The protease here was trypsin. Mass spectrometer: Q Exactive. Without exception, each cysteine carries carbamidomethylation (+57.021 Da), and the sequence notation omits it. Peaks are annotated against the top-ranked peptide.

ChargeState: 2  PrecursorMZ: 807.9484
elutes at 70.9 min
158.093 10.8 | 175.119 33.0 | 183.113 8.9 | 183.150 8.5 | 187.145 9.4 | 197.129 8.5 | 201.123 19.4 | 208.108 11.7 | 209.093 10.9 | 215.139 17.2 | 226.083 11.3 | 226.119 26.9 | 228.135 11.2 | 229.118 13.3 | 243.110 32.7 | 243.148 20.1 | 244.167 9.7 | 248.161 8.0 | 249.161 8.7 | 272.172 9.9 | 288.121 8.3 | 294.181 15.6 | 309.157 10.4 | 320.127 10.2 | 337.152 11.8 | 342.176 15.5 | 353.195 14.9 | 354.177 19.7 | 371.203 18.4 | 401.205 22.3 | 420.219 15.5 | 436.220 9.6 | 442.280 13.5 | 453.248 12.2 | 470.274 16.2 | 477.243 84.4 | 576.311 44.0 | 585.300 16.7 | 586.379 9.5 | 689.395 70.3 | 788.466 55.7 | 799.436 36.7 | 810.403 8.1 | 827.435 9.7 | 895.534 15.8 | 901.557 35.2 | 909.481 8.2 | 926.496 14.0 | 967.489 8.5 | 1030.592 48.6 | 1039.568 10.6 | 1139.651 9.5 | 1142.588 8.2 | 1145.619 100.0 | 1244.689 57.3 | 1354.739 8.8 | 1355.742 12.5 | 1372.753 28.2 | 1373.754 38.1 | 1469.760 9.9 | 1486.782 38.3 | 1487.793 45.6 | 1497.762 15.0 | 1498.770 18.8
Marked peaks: 175.119 -> y1, 420.219 -> y4, 477.243 -> y5, 576.311 -> y6, 689.395 -> y7, 788.466 -> y8, 901.557 -> y9, 1030.592 -> y10, 1145.619 -> y11, 1244.689 -> y12, 1372.753 -> y13, 1486.782 -> y14, 243.148 -> b2, 371.203 -> b3, 470.274 -> b4, 585.300 -> b5, 827.435 -> b7, 926.496 -> b8, 158.093 -> y1-NH3, 1354.739 -> y13-H2O, 1469.760 -> y14-NH3, 226.119 -> b2-NH3, 353.195 -> b3-H2O, 354.177 -> b3-NH3, 453.248 -> b4-NH3, 810.403 -> b7-NH3, 442.280 -> a4, 799.436 -> prec-NH3²⁺, 228.135 -> QV internal, 243.110 -> NQ internal, 342.176 -> NQV internal, 1355.742 -> y13-H2O+i, 1373.754 -> y13+i, 1487.793 -> y14+i
Peptide call: KNQVDELVLVGGSTR
Assignment confidence: very high, 99%
Mods: none
Chemical formula: C68H119N21O24
Calculated monoisotopic mass: 1613.8737 Da
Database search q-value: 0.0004